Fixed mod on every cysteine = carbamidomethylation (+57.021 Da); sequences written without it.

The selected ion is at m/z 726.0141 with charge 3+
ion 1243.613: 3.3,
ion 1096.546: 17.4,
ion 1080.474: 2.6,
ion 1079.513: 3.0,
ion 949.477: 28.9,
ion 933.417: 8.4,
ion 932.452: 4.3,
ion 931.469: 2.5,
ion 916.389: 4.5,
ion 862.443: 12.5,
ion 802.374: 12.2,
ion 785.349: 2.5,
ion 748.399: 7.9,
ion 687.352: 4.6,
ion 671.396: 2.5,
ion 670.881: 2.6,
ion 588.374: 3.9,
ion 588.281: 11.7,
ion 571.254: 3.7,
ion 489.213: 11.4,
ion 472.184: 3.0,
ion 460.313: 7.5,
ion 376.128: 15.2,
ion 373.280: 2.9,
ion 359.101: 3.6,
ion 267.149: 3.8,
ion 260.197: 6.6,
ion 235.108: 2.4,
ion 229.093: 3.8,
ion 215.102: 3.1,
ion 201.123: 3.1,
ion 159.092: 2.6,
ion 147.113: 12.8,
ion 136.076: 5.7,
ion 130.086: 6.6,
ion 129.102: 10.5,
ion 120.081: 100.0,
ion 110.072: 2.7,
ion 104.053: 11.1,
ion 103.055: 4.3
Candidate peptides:
  NNM(ox)IVVDMFFSNCQSLLK (99%)
Elemental formula: C94H150N24O29S3
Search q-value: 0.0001
Species: Mus musculus
Neutral mass: 2175.020 Da
Peak labels:
ion	m/z
F immonium	120.081
y8	949.477
y9	1096.546
b3	376.128
y1	147.113
y7	862.443
b7	802.374
b5	588.281
b4	489.213
M immonium	104.053
y1-H2O	129.102
b8	933.417
y6	748.399
y4	460.313
y2	260.197
y1-NH3	130.086
b6	687.352
b8-NH3	916.389
y8-NH3	932.452
y5	588.374
b2	229.093
b5-NH3	571.254
b3-NH3	359.101
y10	1243.613
int VD	215.102
int SL	201.123
y9-NH3	1079.513
b4-NH3	472.184
y3	373.280
b7-NH3	785.349
y8-H2O	931.469
int FS	235.108

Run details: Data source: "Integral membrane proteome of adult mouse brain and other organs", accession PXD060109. The biological source of the sample is Mus musculus. Recorded for this sample: genotype: wild type; material: bladder; extract: integral membrane fraction (carbonate-extracted); time: adult. Peptides were produced with trypsin as the protease.